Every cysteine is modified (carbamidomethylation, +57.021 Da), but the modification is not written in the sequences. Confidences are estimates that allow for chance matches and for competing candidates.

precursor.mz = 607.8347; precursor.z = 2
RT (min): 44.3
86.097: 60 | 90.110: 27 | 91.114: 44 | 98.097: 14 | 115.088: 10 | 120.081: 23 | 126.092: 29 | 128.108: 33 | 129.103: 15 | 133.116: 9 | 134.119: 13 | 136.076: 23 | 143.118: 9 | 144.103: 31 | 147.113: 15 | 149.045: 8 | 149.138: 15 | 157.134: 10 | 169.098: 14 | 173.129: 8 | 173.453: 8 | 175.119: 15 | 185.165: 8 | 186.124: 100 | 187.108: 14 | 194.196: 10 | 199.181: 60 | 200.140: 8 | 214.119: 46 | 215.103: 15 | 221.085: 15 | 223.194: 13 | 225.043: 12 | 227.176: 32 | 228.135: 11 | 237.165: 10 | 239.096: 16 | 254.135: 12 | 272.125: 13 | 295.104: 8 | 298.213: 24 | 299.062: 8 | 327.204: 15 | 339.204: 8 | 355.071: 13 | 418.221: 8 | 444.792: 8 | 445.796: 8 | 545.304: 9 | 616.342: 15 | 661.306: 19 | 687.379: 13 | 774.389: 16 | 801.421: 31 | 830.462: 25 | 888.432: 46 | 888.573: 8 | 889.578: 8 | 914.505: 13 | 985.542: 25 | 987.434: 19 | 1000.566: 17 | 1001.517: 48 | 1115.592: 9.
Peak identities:
mz,ion
86.097,immonium L/I
129.103,y1-H2O
147.113,y1
187.108,a2
215.103,b2
272.125,b3
830.462,y7
1000.566,y9
1115.592,y10
Call: VDGLDENIVLK 0.90
Mods: none
Calculated monoisotopic mass: 1213.6554 Da
Share of listed intensity explained: 15%
Bonds covered: 5 of 10
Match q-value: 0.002

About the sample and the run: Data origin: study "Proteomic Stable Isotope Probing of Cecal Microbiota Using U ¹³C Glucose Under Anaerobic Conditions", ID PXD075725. Experimental condition: organism: mouse cecal microbiota; treatment: 100% U-13C glucose labelling; medium: deoxygenated M9 medium with 0.3 g/L sodium thioglycolate; setting: anaerobic incubation. Protease for the digest: trypsin. Mass spectrometer Orbitrap Fusion Lumos, fragmentation HCD.